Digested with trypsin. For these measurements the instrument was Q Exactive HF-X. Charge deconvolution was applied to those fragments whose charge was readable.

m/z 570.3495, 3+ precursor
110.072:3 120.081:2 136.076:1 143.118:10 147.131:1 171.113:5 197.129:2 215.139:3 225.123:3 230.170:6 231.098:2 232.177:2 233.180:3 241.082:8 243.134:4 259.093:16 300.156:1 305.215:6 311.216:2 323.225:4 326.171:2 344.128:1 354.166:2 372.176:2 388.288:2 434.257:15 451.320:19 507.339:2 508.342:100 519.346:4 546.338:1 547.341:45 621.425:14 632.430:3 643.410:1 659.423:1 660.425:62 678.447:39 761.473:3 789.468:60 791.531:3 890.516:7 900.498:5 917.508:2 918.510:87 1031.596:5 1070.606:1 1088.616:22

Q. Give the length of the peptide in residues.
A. Its length is 10 residues.

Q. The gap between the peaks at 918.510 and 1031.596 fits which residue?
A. Here the gap is 113.086, a match for leucine or isoleucine (L/I) with its residue mass of 113.084.

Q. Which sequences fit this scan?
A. [+304.2071]-ELIEELGLGK[+304.2071]
Certainty: 99%

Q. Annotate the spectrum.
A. 508.342: y2, 918.510: b5, 660.425: b3, 789.468: b4, 547.341: b2, 678.447: y4, 1088.616: b7, 451.320: y1, 259.093: EE internal, 434.257: b1, 621.425: y3, 143.118: LG-CO internal, 241.082: EE-H2O internal, 890.516: a5, 305.215: intact tag, 1031.596: b6, 900.498: b5-H2O, 171.113: LG internal, 243.134: IE internal, 519.346: a2, 225.123: IE-H2O internal, 215.139: IE-CO internal, 632.430: a3, 761.473: a4, 791.531: y5, 372.176: IEE internal, 231.098: EE-CO internal, 311.216: y3²⁺, 354.166: IEE-H2O internal, 1070.606: b7-H2O, 300.156: ELG internal

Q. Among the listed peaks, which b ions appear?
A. b1, b2, b3, b4, b5, b6 and b7.

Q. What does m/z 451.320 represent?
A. Peak at m/z 451.320, assigned y1: the last residue (K), charge 1+.

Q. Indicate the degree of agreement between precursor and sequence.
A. Calculated m/z: 570.3495; error: -0.1 ppm.

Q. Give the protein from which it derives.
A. Large ribosomal subunit protein uL30m (MRPL30, A0A9F2R533), residues 78 to 87.